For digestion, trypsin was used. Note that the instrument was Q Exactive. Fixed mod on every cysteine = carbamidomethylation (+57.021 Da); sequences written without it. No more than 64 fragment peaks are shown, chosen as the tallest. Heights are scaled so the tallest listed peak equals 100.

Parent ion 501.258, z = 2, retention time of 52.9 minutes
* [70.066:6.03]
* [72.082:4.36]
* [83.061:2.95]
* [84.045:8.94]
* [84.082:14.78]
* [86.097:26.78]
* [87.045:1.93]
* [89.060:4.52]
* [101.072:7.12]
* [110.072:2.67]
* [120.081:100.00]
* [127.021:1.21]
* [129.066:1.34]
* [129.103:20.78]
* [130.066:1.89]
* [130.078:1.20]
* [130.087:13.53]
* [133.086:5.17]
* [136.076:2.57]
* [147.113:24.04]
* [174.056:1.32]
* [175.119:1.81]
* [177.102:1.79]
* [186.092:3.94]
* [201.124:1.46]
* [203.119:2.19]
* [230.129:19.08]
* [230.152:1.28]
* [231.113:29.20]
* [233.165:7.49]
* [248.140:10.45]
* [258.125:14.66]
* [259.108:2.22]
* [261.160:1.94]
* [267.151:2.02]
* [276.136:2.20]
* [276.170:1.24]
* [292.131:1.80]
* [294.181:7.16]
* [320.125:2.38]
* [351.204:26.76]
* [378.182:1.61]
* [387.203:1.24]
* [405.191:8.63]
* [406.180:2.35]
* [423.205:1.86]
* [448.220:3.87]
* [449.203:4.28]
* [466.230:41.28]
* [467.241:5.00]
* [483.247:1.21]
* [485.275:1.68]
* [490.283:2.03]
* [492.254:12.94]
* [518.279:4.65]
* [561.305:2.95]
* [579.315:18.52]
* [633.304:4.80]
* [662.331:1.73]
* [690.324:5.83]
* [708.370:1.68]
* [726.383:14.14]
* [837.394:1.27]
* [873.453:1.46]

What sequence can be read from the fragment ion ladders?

The precursor m/z of 501.258 at charge 2+ translates to a neutral mass of 1000.501 Da.

The y series goes from the C-terminus, and its starting value is water plus a proton (19.018):
y1 147.113: +128.095 = K
y2 294.181: +147.068 = F
y3 351.204: +57.023 = G
y4 466.230: +115.026 = possibly D
y5 579.315: +113.085 = L/I
y6 726.383: +147.068 = F
y7 873.453: +147.070 = F
Last y ion to MH+: 128.06 = Q

b fragments, read from the N-terminus, starting with one proton (1.007):
b2 276.136: +275.129 = a gap consistent with F + Q, or K + M(+15.99)
b3 423.205: +147.069 = F

Combined: QFFL<gap 115.026>GFK. These steps give only the mass of each gap. L = Leu or Ile.

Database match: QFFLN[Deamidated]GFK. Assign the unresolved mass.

115.026 = N[Deamidated] (calculated 115.027)
Whole peptide: calculated 1000.502 Da, measured 1000.501.

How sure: 0.99
Assignments: imm Q-NH3 84.045, imm K-NH3 84.082, imm L/I 86.097, a1 101.072, imm F 120.081, y1-H2O 129.103, y1-NH3 130.087, y1 147.113, internal FL-CO 233.165, a2 248.140, b2-H2O 258.125, b2-NH3 259.108, internal FL 261.160, b2 276.136, y2-H2O 276.170, y2 294.181, internal N[Deamidated]GF 320.125, y3 351.204, b3-H2O 405.191, b3-NH3 406.180, b3 423.205, y4-H2O 448.220, y4-NH3 449.203, y4 466.230, prec-H2O++ 492.254, b4-H2O 518.279, y5 579.315, b5-H2O 633.304, b6-H2O 690.324, y6 726.383, b7-H2O 837.394, y7 873.453